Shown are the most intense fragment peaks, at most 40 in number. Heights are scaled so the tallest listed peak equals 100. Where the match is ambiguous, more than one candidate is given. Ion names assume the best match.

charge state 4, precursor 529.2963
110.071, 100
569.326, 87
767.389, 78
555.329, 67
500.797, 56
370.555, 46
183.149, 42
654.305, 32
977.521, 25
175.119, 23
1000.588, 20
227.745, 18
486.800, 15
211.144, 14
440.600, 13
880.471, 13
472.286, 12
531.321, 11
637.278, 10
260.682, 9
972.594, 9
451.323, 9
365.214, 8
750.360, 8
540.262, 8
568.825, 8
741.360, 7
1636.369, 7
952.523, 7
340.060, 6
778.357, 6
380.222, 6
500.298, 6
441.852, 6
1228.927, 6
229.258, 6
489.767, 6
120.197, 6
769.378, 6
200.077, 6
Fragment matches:
* 110.07 = Imm-H
* 175.12 = y1+
* 183.15 = internal PL-CO
* 211.14 = internal PL
* 472.29 = b6++
* 500.80 = b7++
* 531.32 = b2-NH3+
* 540.26 = y4+
* 569.33 = b8++
* 637.28 = y5-NH3+
* 654.31 = y5+
* 750.36 = y6-NH3+
* 767.39 = y6+
* 880.47 = y7+
* 972.59 = a7+
* 977.52 = y8+
* 1000.59 = b7+
Peptide: (+304.21)-SRPLANGHPILNNNHR (almost certain, 99%)
PTMs: a TMTpro tag on the N-terminus | Calculated mass: 2113.1578 Da | Protein match: Ceramide synthase 2 (CERS2, Q96G23) | Position in protein: 362-377 | Neutral mass: 2113.156 Da | Order taken from the database: S1-N6, N13-H15

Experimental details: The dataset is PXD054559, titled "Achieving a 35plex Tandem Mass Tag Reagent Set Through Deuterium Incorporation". Organism(s): Homo sapiens. Experimental condition: material: cells. The digest was prepared with trypsin. Fragmentation: HCD.